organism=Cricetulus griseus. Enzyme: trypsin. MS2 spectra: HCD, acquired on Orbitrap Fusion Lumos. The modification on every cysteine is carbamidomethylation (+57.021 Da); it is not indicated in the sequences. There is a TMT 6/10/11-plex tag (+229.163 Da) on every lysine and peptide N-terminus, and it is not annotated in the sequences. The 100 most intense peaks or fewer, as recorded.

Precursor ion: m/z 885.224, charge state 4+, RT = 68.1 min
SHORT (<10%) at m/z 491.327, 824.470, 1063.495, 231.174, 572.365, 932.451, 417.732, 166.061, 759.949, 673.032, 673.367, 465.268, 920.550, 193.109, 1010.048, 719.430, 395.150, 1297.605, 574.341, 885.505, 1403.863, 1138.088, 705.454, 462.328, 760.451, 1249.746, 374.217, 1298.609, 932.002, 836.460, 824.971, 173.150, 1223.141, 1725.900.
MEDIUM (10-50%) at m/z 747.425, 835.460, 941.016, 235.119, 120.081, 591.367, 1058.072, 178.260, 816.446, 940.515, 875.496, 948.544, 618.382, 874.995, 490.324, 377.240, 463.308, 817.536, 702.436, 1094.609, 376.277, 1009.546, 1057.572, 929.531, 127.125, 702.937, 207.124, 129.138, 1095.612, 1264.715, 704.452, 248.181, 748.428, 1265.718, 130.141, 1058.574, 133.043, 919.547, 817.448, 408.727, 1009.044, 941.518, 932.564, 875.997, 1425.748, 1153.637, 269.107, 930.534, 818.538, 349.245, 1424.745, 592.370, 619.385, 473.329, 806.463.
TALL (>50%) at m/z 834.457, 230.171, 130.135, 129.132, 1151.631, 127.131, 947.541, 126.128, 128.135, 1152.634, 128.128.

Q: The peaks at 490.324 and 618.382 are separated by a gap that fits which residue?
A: The gap equals 128.058 and corresponds to glutamine (Q), which has a residue mass of 128.059.

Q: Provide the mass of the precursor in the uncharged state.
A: Using (m/z − 1.00728) × 4, the mass is 3536.867 Da.

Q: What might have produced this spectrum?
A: FIQESIFGICPHMTEDNKDLIQSK, probability 99%

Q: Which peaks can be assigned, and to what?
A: 376.277 y1, 463.308 y2, 591.367 y3, 704.452 y4, 817.536 y5, 932.564 y6, 1403.863 y8, 702.436 y8++, 759.949 y9++, 824.470 y10++, 874.995 y11++, 940.515 y12++, 1009.044 y13++, 673.032 y13+++, 1057.572 y14++, 377.240 b1, 490.324 b2, 618.382 b3, 747.425 b4, 834.457 b5, 947.541 b6, 1094.609 b7, 1151.631 b8, 1264.715 b9, 1424.745 b10, 574.341 y3-NH3, 932.002 y12-NH3++, 816.446 b5-H2O, 929.531 b6-H2O, 349.245 a1, 462.328 a2, 719.430 a4, 806.463 a5, 919.547 a6, 207.124 int. PH-CO, 235.119 int. PH, 269.107 int. HM, 395.150 int. CPH, 120.081 F immonium, 133.043 C(cam) immonium, 230.171 intact tag, 126.128 reporter, 127.125 reporter, 127.131 reporter, 128.128 reporter, 128.135 reporter, 129.132 reporter, 129.138 reporter, 130.135 reporter, 130.141 reporter, 231.174 intact tag isotope, 491.327 b2 isotope, 592.370 y3 isotope, 619.385 b3 isotope, 673.367 y13+++ isotope, 702.937 y8++ isotope, 705.454 y4 isotope, 748.428 b4 isotope, 760.451 y9++ isotope, 817.448 b5-H2O isotope, 818.538 y5 isotope, 824.971 y10++ isotope, 835.460 b5 isotope, 836.460 b5 2nd isotope, 875.496 y11++ isotope, 875.997 y11++ 2nd isotope, 920.550 a6 isotope, 930.534 b6-H2O isotope, 941.016 y12++ isotope, 941.518 y12++ 2nd isotope, 948.544 b6 isotope, 1009.546 y13++ isotope, 1010.048 y13++ 2nd isotope, 1058.072 y14++ isotope, 1058.574 y14++ 2nd isotope, 1095.612 b7 isotope, 1152.634 b8 isotope, 1153.637 b8 2nd isotope, 1265.718 b9 isotope, 1425.748 b10 isotope

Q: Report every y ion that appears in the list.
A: y1, y2, y3, y4, y5, y6, y8, y9, y10, y11, y12, y13 and y14.